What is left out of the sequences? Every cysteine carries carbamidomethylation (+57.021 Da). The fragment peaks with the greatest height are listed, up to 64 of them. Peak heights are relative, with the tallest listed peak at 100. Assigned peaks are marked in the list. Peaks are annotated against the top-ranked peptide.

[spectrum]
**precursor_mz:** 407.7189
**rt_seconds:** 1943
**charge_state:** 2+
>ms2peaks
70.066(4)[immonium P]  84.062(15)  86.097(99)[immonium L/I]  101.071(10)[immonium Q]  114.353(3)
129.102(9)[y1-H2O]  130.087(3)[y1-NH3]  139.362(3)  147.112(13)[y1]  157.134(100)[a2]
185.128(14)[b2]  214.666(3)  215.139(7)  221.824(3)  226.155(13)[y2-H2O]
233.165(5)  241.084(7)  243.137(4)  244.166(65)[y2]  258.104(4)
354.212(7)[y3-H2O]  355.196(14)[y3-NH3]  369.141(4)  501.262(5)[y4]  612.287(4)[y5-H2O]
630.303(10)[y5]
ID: ALEEQPK
How sure: 98%
Mods: none; Mass error: +0.0 ppm; Explained intensity: 86%; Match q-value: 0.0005; Order not fixed by the main ion series: A1-L2, E4-Q5

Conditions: Organisms in this study: Streptococcus pneumoniae TIGR4 and Streptococcus pneumoniae D39. Protease: trypsin. Spectrometer: Q Exactive HF.